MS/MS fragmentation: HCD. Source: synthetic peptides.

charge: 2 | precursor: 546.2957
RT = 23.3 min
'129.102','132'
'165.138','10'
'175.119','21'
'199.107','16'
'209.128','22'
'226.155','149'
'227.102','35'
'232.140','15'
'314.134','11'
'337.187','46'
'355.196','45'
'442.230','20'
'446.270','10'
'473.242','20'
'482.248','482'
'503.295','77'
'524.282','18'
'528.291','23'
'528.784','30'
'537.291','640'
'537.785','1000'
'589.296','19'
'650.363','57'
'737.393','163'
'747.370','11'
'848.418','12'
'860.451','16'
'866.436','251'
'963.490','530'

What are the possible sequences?
KPESFGTIGR, 0.99

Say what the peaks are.
- y1, 175.12
- internal-PE-CO, 199.11
- b2-NH3, 209.13
- b2, 226.16
- internal-PE, 227.10
- y2, 232.14
- internal-PES, 314.13
- b3-H2O, 337.19
- b3, 355.20
- b4, 442.23
- y4, 446.27
- y9-H2O 2+, 473.24
- y9 2+, 482.25
- y5, 503.30
- prec-H2O 2+, 537.29
- prec-NH3 2+, 537.79
- b5, 589.30
- y6, 650.36
- y7, 737.39
- b7, 747.37
- y8-H2O, 848.42
- b8, 860.45
- y8, 866.44
- y9, 963.49

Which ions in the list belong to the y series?
y1, y2, y4, y5, y6, y7, y8 and y9.

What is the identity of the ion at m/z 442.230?
At m/z 442.230 the ion is b4, which denotes the first 4 residues (KPES), charge 1+.

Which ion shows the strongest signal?
m/z 537.785, ion prec-NH3 2+, the whole peptide after loss of ammonia.

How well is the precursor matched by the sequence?
A theoretical m/z of 546.2958 puts the error at -0.2 ppm.